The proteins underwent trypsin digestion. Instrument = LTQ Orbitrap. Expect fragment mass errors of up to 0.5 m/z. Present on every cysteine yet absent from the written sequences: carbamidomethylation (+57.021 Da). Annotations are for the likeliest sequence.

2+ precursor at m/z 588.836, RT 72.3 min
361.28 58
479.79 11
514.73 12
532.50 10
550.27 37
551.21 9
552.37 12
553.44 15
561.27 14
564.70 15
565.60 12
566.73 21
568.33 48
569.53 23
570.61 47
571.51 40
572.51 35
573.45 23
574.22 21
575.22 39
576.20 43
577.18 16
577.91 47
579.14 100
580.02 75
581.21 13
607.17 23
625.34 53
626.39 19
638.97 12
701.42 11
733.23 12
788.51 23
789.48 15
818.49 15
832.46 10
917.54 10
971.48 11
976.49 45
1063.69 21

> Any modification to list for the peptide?
No, nothing to report.

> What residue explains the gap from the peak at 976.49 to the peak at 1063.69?
It works out to 87.20, which fits serine (S) (residue mass 87.03).

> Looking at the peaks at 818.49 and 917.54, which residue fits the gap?
The residue matching the gap of 99.05 is valine (V), residue mass 99.07.

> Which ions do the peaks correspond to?
701.42 (y6), 832.46 (y7 +M), 976.49 (y9 +GS), 1063.69 (y10 +S), 532.50 (y10^2), 818.49 (b8), 917.54 (b9 +V)

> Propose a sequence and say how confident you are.
ISGSMQTLVLK
Probability correct: 0.99
Not ruled out: none

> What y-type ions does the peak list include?
y6, y7, y9 and y10.

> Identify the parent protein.
25S rRNA (cytosine(2278)-C(5))-methyltransferase (RCM1, P53972), residues 23 to 33.

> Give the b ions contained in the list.
b8 and b9.

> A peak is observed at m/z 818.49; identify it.
mz=818.49; ion=b8; description=the first 8 residues (ISGSMQTL), charge 1+